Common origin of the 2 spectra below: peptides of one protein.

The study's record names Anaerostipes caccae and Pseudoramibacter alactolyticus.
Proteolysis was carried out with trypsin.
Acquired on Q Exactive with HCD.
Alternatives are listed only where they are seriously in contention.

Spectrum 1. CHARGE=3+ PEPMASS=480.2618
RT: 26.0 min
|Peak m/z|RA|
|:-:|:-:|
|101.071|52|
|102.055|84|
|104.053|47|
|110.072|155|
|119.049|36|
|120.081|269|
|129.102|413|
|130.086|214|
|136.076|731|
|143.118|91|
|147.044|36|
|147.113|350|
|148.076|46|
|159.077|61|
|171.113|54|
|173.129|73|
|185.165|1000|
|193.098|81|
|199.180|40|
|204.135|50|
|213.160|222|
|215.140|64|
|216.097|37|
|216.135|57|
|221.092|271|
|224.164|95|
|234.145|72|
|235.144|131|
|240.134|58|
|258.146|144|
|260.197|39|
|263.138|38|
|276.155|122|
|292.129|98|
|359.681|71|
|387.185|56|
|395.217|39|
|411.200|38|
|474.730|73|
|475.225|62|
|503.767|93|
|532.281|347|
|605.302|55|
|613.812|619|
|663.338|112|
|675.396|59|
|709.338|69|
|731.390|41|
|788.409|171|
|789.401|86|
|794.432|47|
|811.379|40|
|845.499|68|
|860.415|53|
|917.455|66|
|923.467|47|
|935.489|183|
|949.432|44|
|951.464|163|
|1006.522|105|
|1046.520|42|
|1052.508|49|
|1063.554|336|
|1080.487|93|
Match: IVYGAFNRIEEK (confidence 0.99)
Matched peaks: 102.06 -> Imm-E; 120.08 -> Imm-F; 129.10 -> y1-H2O; 130.09 -> y1-NH3; 136.08 -> Imm-Y; 147.11 -> y1; 185.17 -> a2; 193.10 -> internal-YG-CO; 213.16 -> b2; 221.09 -> internal-YG; 235.14 -> internal-VY-CO; 258.15 -> y2-H2O; 263.14 -> internal-VY; 276.16 -> y2; 292.13 -> internal-YGA; 387.19 -> y3-H2O; 503.77 -> y8^2; 532.28 -> y9^2; 605.30 -> y10-NH3^2; 613.81 -> y10^2; 663.34 -> y11^2; 935.49 -> y7; 1006.52 -> y8; 1046.52 -> y9-NH3; 1063.55 -> y9

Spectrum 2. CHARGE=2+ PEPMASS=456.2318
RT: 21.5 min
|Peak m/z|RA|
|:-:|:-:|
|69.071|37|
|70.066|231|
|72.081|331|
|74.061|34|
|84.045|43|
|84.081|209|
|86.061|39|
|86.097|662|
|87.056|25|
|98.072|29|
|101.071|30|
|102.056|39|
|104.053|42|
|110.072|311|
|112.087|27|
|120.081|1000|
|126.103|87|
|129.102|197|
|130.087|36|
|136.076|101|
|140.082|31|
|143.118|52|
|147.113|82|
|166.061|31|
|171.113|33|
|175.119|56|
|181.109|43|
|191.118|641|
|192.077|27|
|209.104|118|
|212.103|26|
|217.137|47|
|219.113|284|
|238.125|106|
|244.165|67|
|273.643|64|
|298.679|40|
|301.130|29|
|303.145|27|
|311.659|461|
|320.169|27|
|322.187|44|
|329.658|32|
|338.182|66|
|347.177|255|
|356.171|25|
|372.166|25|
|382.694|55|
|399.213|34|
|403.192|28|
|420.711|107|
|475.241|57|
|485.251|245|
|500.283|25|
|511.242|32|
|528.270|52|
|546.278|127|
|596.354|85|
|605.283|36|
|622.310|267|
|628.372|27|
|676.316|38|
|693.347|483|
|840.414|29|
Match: AFAHYRF (confidence 0.99)
Matched peaks: 110.07 -> Imm-H; 112.09 -> Imm-R-NH3; 120.08 -> Imm-F; 136.08 -> Imm-Y; 181.11 -> internal-AH-CO; 191.12 -> a2; 209.10 -> internal-AH; 219.11 -> b2; 301.13 -> internal-HY; 303.15 -> y4-NH3^2; 311.66 -> y4^2; 320.17 -> internal-YR; 322.19 -> y2; 347.18 -> y5^2; 356.17 -> internal-FAH; 372.17 -> internal-AHY; 420.71 -> y6^2; 485.25 -> y3; 528.27 -> internal-AHYR; 605.28 -> y4-NH3; 622.31 -> y4; 676.32 -> y5-NH3; 693.35 -> y5; 840.41 -> y6

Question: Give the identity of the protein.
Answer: Small ribosomal subunit protein uS7 (rpsG, B0MHE8, Anaerostipes caccae).

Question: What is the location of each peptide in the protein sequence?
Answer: IVYGAFNRIEEK (61-72), AFAHYRF (169-175).

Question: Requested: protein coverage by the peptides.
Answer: A total of 19 of 175 residues (11%).